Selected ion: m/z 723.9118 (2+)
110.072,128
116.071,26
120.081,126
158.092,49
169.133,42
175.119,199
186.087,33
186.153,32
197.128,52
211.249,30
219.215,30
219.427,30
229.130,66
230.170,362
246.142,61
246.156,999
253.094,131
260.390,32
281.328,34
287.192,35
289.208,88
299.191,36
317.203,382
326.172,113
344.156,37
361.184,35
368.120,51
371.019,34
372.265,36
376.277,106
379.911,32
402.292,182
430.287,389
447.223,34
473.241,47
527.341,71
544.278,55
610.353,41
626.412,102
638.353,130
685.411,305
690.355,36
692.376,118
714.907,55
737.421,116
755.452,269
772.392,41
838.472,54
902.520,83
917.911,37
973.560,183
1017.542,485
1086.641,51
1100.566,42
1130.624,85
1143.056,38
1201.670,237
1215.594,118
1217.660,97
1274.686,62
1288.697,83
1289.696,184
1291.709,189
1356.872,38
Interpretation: [TMT6plex]-SLPVEFAIDAR
Estimated confidence: very strong, 99%
Chemical formula: C63[13C]4H108N15[15N]O19; Matched intensity: 67%; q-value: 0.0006; Protein: Filamin B (FLNB, A0A8C0PEU4); Location: 1566-1576; Protein's organism: Canis lupus; Neutral mass: 1445.809 Da; Specificity: one end was not made by the enzyme
Ions assigned:
110.072,128 n/a
116.071,26 n/a
120.081,126 immonium F
158.092,49 y1-NH3
169.133,42 int(PV-CO)
175.119,199 y1
186.087,33 n/a
186.153,32 n/a
197.128,52 int(PV)
211.249,30 n/a
219.215,30 n/a
219.427,30 n/a
229.130,66 y2-NH3
230.170,362 cleaved tag
246.142,61 n/a
246.156,999 y2
253.094,131 n/a
260.390,32 n/a
281.328,34 n/a
287.192,35 n/a
289.208,88 a1
299.191,36 n/a
317.203,382 b1
326.172,113 int(PVE)
344.156,37 y3-NH3
361.184,35 y3
368.120,51 n/a
371.019,34 n/a
372.265,36 n/a
376.277,106 n/a
379.911,32 n/a
402.292,182 a2
430.287,389 b2
447.223,34 int(VEFA)
473.241,47 int(PVEF)
527.341,71 b3
544.278,55 int(PVEFA)
610.353,41 n/a
626.412,102 b4
638.353,130 n/a
685.411,305 n/a
690.355,36 n/a
692.376,118 y6
714.907,55 prec-H2O²⁺
737.421,116 n/a
755.452,269 b5
772.392,41 n/a
838.472,54 n/a
902.520,83 b6
917.911,37 n/a
973.560,183 b7
1017.542,485 y9
1086.641,51 b8
1100.566,42 n/a
1130.624,85 y10
1143.056,38 n/a
1201.670,237 b9
1215.594,118 n/a
1217.660,97 n/a
1274.686,62 n/a
1288.697,83 n/a
1289.696,184 n/a
1291.709,189 n/a
1356.872,38 n/a

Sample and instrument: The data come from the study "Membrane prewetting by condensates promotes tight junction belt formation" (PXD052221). Sample from Canis lupus familiaris. The sample: strain: MDCK-II. The digest was prepared with trypsin. Source instrument: Orbitrap Fusion Lumos.